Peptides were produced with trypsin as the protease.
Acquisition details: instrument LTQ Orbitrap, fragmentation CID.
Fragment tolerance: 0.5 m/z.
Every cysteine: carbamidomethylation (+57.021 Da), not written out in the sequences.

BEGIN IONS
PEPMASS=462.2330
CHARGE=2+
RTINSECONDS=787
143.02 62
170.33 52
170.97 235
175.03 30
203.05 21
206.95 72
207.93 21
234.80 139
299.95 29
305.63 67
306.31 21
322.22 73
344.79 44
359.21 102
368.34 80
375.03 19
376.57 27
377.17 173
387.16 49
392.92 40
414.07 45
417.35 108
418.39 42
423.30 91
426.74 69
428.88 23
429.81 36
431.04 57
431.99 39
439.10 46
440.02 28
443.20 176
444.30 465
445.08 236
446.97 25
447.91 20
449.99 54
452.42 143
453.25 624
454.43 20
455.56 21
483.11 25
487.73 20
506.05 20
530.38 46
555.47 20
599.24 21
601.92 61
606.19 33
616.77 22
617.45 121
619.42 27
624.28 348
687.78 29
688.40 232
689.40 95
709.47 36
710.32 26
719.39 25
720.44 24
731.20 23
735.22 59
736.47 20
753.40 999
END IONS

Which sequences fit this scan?
AVESNTFR
Estimated confidence: confident
Also possible: none

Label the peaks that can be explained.
y(6) 753.40, parent-H2O^2+ 453.25, y(5) 624.28, b(2) 170.97, y(6)^2+ 377.17, a(4) 359.21, y(3) 423.30, y(2) 322.22, a(2) 143.02, b(4) 387.16, y(1) 175.03

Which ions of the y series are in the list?
y1, y2, y3, y5 and y6.

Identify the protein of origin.
Uncharacterized protein (C8U37_1382, A0A2T5I6W6), residues 7 to 14.

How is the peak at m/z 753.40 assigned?
The peak at m/z 753.40 is assigned to y(6), which represents the last 6 residues (ESNTFR), charge 1+.

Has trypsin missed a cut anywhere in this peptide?
No missed sites.